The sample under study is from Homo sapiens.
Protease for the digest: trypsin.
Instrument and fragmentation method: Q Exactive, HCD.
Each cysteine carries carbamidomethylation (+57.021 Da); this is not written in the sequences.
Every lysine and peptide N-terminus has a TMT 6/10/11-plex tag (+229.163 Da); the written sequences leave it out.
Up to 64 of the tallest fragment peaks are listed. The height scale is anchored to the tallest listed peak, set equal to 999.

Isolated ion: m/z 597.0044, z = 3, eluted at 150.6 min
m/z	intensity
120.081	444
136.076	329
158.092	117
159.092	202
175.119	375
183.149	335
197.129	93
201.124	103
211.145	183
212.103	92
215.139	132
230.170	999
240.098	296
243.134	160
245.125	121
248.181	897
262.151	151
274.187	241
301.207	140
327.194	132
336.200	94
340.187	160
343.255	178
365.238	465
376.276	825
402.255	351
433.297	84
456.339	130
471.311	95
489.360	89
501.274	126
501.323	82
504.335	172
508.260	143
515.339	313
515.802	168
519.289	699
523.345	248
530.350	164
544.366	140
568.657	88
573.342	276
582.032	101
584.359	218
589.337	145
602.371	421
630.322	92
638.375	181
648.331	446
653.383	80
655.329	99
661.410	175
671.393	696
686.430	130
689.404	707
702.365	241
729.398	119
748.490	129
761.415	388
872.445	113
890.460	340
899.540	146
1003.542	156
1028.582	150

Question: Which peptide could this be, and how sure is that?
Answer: ATISSPLELEGTVSR
Reliability: 0.99
Competing matches: -

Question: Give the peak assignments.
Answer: 175.119 (y1 +R) | 262.151 (y2 +S) | 519.289 (y5 +GTV) | 648.331 (y6 +E) | 761.415 (y7 +L) | 890.460 (y8 +E) | 1003.542 (y9 +L) | 301.207 (b1 +A) | 402.255 (b2 +T) | 515.339 (b3 +I) | 602.371 (b4 +S) | 689.404 (b5 +S) | 899.540 (b7 +PL) | 1028.582 (b8 +E) | 158.092 (y1-NH3) | 245.125 (y2-NH3) | 501.274 (y5-H2O) | 630.322 (y6-H2O) | 872.445 (y8-H2O) | 584.359 (b4-H2O) | 671.393 (b5-H2O) | 661.410 (a5) | 340.187 (int(PLE)) | 230.170 (whole tag)

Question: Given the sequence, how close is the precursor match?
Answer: The error is +4.6 ppm relative to the theoretical m/z of 597.0017.